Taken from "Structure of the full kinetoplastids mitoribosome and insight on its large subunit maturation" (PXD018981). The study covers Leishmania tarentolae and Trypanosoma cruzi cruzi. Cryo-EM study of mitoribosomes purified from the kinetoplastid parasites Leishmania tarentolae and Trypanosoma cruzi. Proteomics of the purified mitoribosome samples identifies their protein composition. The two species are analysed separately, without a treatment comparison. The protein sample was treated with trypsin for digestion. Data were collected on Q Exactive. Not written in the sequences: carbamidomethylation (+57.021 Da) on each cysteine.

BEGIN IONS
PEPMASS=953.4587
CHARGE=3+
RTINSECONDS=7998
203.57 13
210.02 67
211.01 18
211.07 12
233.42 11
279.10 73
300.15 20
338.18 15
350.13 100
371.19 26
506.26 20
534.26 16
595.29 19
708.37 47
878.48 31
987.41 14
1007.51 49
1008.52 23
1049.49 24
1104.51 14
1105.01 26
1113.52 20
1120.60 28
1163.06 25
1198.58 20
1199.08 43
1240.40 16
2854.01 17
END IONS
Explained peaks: y2 +YR 338.18, y4 +QE 595.29, y5 +L 708.37, y7 +AV 878.48, y8 +E 1007.51, y9 +I 1120.60, y17^2+ 1049.49, y18^2+ +Q 1113.52, y19^2+ +V 1163.06, y20^2+ +A 1198.58, b2 +YD 279.10, b3 +A 350.13, b5 +LA 534.26, y18-H2O^2+ 1104.51, y18-NH3^2+ 1105.01, a5 506.26, int. DAL 300.15, int. QIE 371.19, y20^2+ isotope 1199.08
Leading candidate: YDALAVQTTECDDKQIEAVLQEYR, very high, 99%
Modifications: only the fixed ones | Theoretical neutral mass: 2857.3440 Da | Share of listed intensity explained: 76% | Bonds covered: 12 of 23 | Order taken from the database: Y1-D2, T8-Q15, A18-V19, Q21-E22, Y23-R24